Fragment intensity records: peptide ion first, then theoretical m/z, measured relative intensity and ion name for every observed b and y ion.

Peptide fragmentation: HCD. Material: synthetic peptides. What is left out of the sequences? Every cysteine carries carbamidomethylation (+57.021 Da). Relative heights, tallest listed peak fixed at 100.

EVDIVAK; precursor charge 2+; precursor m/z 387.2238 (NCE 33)
147.113=79%[y1] 218.150=100%[y2] 229.118=40%[b2] 317.218=61%[y3] 430.302=16%[y4] 545.329=42%[y5]
644.398=3%[y6]

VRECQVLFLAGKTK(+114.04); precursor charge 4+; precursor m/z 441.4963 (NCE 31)
183.111=6%[y4^3] 245.653=2%[y3^2] 256.177=7%[b2] 261.156=55%[y1] 273.129=5%[b4^2] 309.682=4%[y5^2]
337.158=22%[b5^2] 362.203=26%[y2] 366.224=4%[y6^2] 385.219=7%[b3] 386.692=8%[b6^2] 439.758=1%[y7^2]
460.255=16%[y11^3] 490.298=21%[y3] 545.250=21%[b4] 547.320=46%[y4] 618.357=100%[y5] 673.309=76%[b5]
731.441=45%[y6] 772.377=35%[b6] 878.509=10%[y7] 885.461=10%[b7] 1032.530=3%[b8]

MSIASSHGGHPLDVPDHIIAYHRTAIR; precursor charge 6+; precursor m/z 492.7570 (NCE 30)
175.119=10%[y1] 219.080=10%[b2] 357.666=3%[b7^2] 450.930=19%[y11^3] 458.759=4%[y7^2] 460.288=2%[y4]
489.272=3%[y12^3] 494.278=23%[y8^2] 521.623=43%[y13^3] 550.820=100%[y9^2] 554.646=30%[y14^3] 577.265=3%[b6]
580.270=5%[b17^3] 592.988=6%[y15^3] 607.362=38%[y10^2] 630.683=3%[y16^3] 663.034=19%[y17^3] 675.891=34%[y11^2]
695.333=3%[b14^2] 714.324=1%[b7] 733.405=11%[y12^2] 746.735=9%[y20^3] 781.931=70%[y13^2] 792.421=5%[y21^3]
801.372=4%[b16^2] 821.432=3%[y22^3] 831.465=13%[y14^2] 888.979=21%[y15^2] 945.521=6%[y16^2] 994.047=11%[y17^2]

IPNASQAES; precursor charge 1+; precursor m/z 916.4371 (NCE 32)
211.144=44%[b2] 325.187=52%[b3] 396.224=95%[b4] 483.256=74%[b5] 611.315=39%[b6] 682.352=58%[b7]
803.353=100%[y8] 811.394=55%[b8]

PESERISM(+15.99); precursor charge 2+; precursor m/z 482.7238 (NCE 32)
166.053=17%[y1] 227.103=35%[b2] 253.085=11%[y2] 300.143=4%[b5^2] 314.135=4%[b3] 356.685=2%[b6^2]
366.169=2%[y3] 400.201=6%[b7^2] 443.177=1%[b4] 522.270=6%[y4] 599.278=9%[b5] 651.313=8%[y5]
712.362=4%[b6] 738.345=100%[y6] 799.394=6%[b7] 867.388=78%[y7]

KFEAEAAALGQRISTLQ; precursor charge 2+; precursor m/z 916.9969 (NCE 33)
147.076=100%[y1] 260.160=19%[y2] 276.171=32%[b2] 405.213=26%[b3] 476.250=26%[b4] 605.293=26%[b5]
636.838=10%[b12^2] 676.330=29%[b6] 693.380=6%[b13^2] 717.425=13%[y6] 736.896=6%[b14^2] 747.367=26%[b7]
787.420=10%[b15^2] 818.404=19%[b8] 843.962=16%[b16^2] 845.484=10%[y7] 902.505=77%[y8] 931.488=13%[b9]
1015.589=48%[y9] 1086.627=61%[y10] 1157.664=58%[y11] 1228.701=55%[y12] 1357.743=26%[y13] 1428.781=19%[y14]
1557.823=10%[y15]

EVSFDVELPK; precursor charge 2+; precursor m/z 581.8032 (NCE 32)
147.113=10%[y1] 229.118=28%[b2] 244.166=100%[y2] 316.150=3%[b3] 357.250=24%[y3] 424.232=5%[y7^2]
463.219=3%[b4] 467.748=1%[y8^2] 486.292=21%[y4] 578.246=17%[b5] 585.361=31%[y5] 700.388=78%[y6]
847.456=23%[y7] 934.488=73%[y8]

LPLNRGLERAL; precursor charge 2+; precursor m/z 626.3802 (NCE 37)
132.102=4%[y1] 203.139=4%[y2] 211.144=31%[b2] 324.228=11%[b3] 359.240=9%[y3] 407.748=2%[y7^2]
438.271=4%[b4] 447.264=1%[b8^2] 464.770=3%[y8^2] 488.283=2%[y4] 521.312=2%[y9^2] 525.314=17%[b9^2]
560.833=7%[b10^2] 569.838=100%[y10^2] 594.372=3%[b5] 601.367=1%[y5] 651.394=2%[b6] 658.388=16%[y6]
764.478=2%[b7] 893.520=9%[b8] 1041.616=1%[y9]

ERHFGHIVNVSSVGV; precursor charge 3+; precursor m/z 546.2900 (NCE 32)
118.086=34%[y1] 175.108=66%[y2] 274.176=6%[y3] 286.151=4%[b2] 382.683=26%[b6^2] 423.210=4%[b3]
439.225=28%[b7^2] 488.759=29%[b8^2] 545.781=100%[b9^2] 570.278=5%[b4] 595.315=58%[b10^2] 627.300=4%[b5]
638.831=18%[b11^2] 682.347=16%[b12^2] 731.881=2%[b13^2] 760.392=9%[b14^2] 764.359=13%[b6] 877.443=10%[b7]
976.511=9%[b8] 1090.554=2%[b9]

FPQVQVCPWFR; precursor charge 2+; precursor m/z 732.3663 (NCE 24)
175.119=7%[y1] 245.128=13%[b2] 322.187=4%[y2] 373.187=18%[b3] 472.255=31%[b4] 496.742=1%[y7^2]
600.314=18%[b5] 605.319=35%[y4] 610.306=15%[y9^2] 658.832=100%[y10^2] 699.382=20%[b6] 765.350=48%[y5]
859.413=11%[b7] 864.419=36%[y6] 992.477=68%[y7] 1091.546=38%[y8] 1142.545=2%[b9] 1219.604=25%[y9]
1289.614=3%[b10]

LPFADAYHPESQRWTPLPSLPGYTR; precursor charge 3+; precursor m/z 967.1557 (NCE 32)
175.119=12%[y1] 211.144=22%[b2] 358.213=9%[b3] 429.250=7%[b4] 445.740=4%[y8^2] 544.277=7%[b5]
593.304=12%[y5] 615.314=6%[b6] 706.388=1%[y6] 778.377=4%[b7] 793.420=3%[y7] 879.968=12%[y15^2]
890.473=22%[y8] 900.429=3%[b15^2] 915.436=13%[b8] 944.489=4%[y16^2] 993.016=100%[y17^2] 1054.023=3%[b18^2]
1061.545=36%[y18^2] 1097.539=1%[b19^2] 1100.610=18%[y10] 1143.077=18%[y19^2] 1178.595=15%[y20^2] 1201.658=3%[y11]
1236.109=10%[y21^2] 1271.627=9%[y22^2] 1345.161=12%[y23^2] 1393.688=1%[y24^2]

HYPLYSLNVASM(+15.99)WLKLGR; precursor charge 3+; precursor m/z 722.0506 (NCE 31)
175.119=5%[y1] 232.140=10%[y2] 301.130=100%[b2] 345.224=11%[y3] 473.319=14%[y4] 503.779=4%[y8^2]
511.266=4%[b4] 539.297=4%[y9^2] 544.282=4%[b9^2] 586.404=7%[y5] 588.832=2%[y10^2] 645.853=2%[y11^2]
674.330=6%[b5] 702.395=2%[y12^2] 745.911=4%[y13^2] 761.362=7%[b6] 772.483=9%[y6] 827.443=10%[y14^2]
874.446=4%[b7] 883.985=3%[y15^2] 919.518=4%[y7] 932.511=58%[y16^2] 988.489=11%[b8] 1006.550=10%[y8]
1014.043=3%[y17^2] 1077.587=16%[y9] 1087.557=4%[b9] 1158.594=1%[b10] 1176.656=6%[y10] 1290.699=7%[y11]
1403.783=1%[y12]